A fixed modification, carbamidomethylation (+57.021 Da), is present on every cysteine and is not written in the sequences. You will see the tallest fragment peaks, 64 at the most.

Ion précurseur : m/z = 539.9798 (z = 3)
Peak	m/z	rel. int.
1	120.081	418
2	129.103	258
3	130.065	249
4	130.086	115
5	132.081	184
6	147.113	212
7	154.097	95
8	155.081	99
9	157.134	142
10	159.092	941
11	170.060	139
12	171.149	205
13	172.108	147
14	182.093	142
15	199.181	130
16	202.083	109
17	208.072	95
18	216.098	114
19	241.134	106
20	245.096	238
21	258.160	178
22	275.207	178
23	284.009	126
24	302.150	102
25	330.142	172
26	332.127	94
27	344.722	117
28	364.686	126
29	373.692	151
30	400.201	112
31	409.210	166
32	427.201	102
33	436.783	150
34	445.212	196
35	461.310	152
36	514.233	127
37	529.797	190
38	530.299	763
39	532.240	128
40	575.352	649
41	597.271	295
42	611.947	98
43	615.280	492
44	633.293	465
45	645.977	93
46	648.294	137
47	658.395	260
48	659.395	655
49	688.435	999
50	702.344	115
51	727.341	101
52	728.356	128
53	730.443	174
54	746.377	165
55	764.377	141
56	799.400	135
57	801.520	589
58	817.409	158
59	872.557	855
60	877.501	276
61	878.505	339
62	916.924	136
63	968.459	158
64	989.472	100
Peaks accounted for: 147.113 y1 +K, 275.207 y2 +K, 461.310 y4 +SV, 575.352 y5 +N, 688.435 y6 +L, 344.722 y6^2, 801.520 y7 +I, 872.557 y8 +A, 436.783 y8^2, 245.096 b2 +PM[Oxidation], 332.127 b3 +S, 445.212 b4 +L, 532.240 b5 +S, 633.293 b6 +T, 746.377 b7 +I, 817.409 b8 +A, 129.103 y1-H2O, 130.086 y1-NH3, 427.201 b4-H2O, 514.233 b5-H2O, 615.280 b6-H2O, 799.400 b8-H2O, 202.083 internal-NS
Rank 1: PM[Oxidation]SLSTIAILNSVKK
Posterior probability: 0.99
Modified residues: oxidation on M2
Molecular formula: C71H128N18O22S
Monoisotopic mass: 1616.9171 Da
Precursor mass error: +0.3 ppm
Cleavages seen: 12 of 14
Measured neutral mass: 1616.918 Da
Order not shown by the fragments: P1-M2, S12-V13

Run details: The biological material was derived from Homo sapiens. Digested with trypsin. Peptides were fragmented with HCD.